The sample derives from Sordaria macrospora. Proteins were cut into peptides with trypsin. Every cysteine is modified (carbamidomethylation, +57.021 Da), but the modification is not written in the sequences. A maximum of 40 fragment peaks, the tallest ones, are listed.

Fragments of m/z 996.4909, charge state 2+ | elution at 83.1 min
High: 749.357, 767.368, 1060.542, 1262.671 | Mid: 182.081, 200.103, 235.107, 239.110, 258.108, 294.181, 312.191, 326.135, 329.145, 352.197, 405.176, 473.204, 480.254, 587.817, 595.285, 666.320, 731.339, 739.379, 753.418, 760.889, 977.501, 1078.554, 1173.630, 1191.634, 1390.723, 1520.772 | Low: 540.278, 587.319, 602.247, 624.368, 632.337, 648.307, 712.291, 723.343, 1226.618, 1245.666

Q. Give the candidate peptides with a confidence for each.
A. THLQDATPLTLAQEFSGY
Match confidence: 99%

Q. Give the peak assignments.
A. 182.081 y1, 200.103 internal AQ, 235.107 internal FS, 239.110 b2, 258.108 internal QE, 294.181 internal TPL-H2O, 312.191 internal TPL, 326.135 y3, 329.145 internal AQE, 352.197 b3, 405.176 internal QEF, 473.204 y4, 480.254 b4, 587.319 b11-H2O++, 587.817 b11-NH3++, 595.285 b5, 602.247 y5, 624.368 internal PLTLAQ, 648.307 b6-H2O, 666.320 b6, 712.291 y6-H2O, 749.357 b7-H2O, 767.368 b7, 977.501 b9, 1060.542 b10-H2O, 1078.554 b10, 1173.630 b11-H2O, 1191.634 b11, 1262.671 b12, 1390.723 b13

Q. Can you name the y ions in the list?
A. y1, y3, y4 and y5.

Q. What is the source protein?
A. fumarate hydratase (SMACR_05224, A0A8S8ZTA8), residues 253 to 270.

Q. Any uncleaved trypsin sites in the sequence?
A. Missed sites: 0.